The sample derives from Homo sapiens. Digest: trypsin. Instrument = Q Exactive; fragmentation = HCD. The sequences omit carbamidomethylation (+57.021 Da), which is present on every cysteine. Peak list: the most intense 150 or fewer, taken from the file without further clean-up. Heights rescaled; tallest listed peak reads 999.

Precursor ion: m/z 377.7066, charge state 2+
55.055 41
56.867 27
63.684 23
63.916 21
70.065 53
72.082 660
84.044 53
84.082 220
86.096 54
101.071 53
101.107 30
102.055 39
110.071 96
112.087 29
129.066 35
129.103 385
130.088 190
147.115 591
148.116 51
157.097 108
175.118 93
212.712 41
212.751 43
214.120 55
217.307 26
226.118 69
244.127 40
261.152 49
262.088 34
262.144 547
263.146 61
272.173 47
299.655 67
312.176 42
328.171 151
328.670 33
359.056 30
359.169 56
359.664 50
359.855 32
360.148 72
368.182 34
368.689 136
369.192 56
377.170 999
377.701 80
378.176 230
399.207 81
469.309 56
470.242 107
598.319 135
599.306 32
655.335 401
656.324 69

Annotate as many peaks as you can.
72.082 imm(V) | 101.071 internal GA-CO | 110.071 imm(H) | 112.087 imm(R-NH3) | 129.066 internal GA | 129.103 a_2 | 157.097 b_2 | 175.118 y_1 | 214.120 b_3 | 262.144 y_5-H2O^2 | 299.655 y_6^2 | 312.176 y_2 | 328.171 y_7^2 | 328.670 y_7^2+i | 368.689 prec-H2O^2 | 369.192 prec-H2O^2+i | 377.701 prec^2 | 399.207 y_3 | 470.242 y_4 | 655.335 y_7

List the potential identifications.
VGGAASHR (prob. 0.99)

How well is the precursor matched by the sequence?
Against the calculated m/z of 377.7014, the error is +13.8 ppm.